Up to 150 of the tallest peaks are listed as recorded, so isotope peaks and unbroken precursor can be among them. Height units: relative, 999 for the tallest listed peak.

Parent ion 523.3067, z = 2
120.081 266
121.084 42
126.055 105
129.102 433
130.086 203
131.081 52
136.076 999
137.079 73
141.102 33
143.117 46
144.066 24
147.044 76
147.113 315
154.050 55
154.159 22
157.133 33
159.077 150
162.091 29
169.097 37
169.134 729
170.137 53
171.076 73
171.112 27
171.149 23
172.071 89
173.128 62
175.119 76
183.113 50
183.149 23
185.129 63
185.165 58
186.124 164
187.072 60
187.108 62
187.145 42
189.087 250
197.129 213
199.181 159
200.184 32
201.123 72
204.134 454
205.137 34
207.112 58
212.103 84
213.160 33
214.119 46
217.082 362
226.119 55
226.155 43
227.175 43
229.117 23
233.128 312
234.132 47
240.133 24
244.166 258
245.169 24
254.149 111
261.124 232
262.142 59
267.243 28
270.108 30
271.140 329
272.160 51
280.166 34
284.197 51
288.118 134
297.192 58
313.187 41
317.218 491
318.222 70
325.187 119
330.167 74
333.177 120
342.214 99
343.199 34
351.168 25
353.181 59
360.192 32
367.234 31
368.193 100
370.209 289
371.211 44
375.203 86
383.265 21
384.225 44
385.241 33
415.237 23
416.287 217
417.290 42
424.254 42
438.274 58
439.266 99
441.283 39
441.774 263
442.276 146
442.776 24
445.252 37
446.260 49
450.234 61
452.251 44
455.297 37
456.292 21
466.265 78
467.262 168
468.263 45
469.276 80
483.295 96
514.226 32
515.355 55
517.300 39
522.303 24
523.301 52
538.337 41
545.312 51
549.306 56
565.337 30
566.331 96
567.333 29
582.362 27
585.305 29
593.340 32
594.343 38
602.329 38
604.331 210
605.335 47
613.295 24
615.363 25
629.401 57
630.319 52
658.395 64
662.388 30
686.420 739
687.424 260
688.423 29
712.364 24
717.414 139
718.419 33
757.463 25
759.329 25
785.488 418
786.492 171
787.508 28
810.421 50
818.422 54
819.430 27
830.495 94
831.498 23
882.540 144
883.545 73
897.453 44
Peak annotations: 147.113 y1, 204.134 y2, 317.218 y3, 416.287 y4, 515.355 y5, 629.401 y6, 686.420 y7, 785.488 y8, 882.540 y9, 441.774 y9(2+), 261.124 b2, 360.192 b3, 630.319 b6, 129.102 y1-H2O, 130.086 y1-NH3, 186.124 y2-H2O, 187.108 y2-NH3, 514.226 b5-NH3, 613.295 b6-NH3, 712.364 b7-NH3, 233.128 a2, 602.329 a6, 254.149 internal PVG, 271.140 internal VGN, 313.187 internal NVV, 368.193 internal PVGN, 370.209 internal VGNV, 467.262 internal PVGNV, 566.331 internal PVGNVV, 136.076 imm. Y, 137.079 imm. Y iso1, 205.137 y2 iso1, 234.132 a2 iso1, 318.222 y3 iso1, 371.211 internal VGNV iso1, 417.290 y4 iso1, 442.276 y9(2+) iso1, 442.776 y9(2+) iso2, 468.263 internal PVGNV iso1, 567.333 internal PVGNVV iso1, 687.424 y7 iso1, 688.423 y7 iso2, 786.492 y8 iso1, 883.545 y9 iso1
Likeliest peptide: YPVGNVVLGK - almost certain
Mods: none | Elemental formula: C49H80N12O13 | Precursor mass error: +2.0 ppm | Intensity explained: 52% | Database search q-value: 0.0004 | Order not shown by the fragments: none

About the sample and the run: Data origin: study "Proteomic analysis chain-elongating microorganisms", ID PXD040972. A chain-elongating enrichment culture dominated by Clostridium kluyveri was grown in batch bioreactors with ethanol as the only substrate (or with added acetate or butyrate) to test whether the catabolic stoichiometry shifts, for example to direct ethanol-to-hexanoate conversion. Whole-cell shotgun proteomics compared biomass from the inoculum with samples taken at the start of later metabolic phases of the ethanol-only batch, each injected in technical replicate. Sample conditions: organism: Clostridium kluyveri-dominated enrichment culture; material: cell pellet; medium: mineral medium. The proteins were cleaved with trypsin. The fragmentation method was HCD, and the measurements were made on Q Exactive.